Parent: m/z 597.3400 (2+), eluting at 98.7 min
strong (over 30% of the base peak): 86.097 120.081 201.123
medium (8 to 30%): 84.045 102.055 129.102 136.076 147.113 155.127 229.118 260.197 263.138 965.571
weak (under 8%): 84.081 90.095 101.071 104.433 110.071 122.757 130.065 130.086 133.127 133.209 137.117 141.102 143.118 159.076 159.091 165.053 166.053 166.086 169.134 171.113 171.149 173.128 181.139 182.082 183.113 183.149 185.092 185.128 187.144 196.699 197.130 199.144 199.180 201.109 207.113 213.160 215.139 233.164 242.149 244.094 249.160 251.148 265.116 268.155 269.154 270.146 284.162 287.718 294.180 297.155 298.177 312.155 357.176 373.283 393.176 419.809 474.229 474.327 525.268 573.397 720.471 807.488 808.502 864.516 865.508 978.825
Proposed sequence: DLTGSFVTILK
Conf.: good, 90%
Modifications: none; Monoisotopic mass: 1192.6703 Da; Precursor error: -4.1 ppm; Explained intensity: 63%; Taxon: Homo sapiens; Order not shown by the fragments: D1-L2
Explained peaks:
  201.123 a2
  86.097 L/I immonium
  120.081 F immonium
  229.118 b2
  147.113 y1
  965.571 y9
  129.102 y1-H2O
  260.197 y2
  84.081 K-NH3 immonium
  864.516 y8
  187.144 LT-CO internal
  474.327 y4
  807.488 y7
  130.086 y1-NH3
  720.471 y6
  215.139 LT internal
  159.076 TG internal
  373.283 y3
  573.397 y5
  312.155 b3-H2O
  474.229 b5
  393.176 TGSF internal
  197.130 LT-H2O internal

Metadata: Biological source: Homo sapiens. Proteins were proteolysed with trypsin. Which fragmentation method? HCD.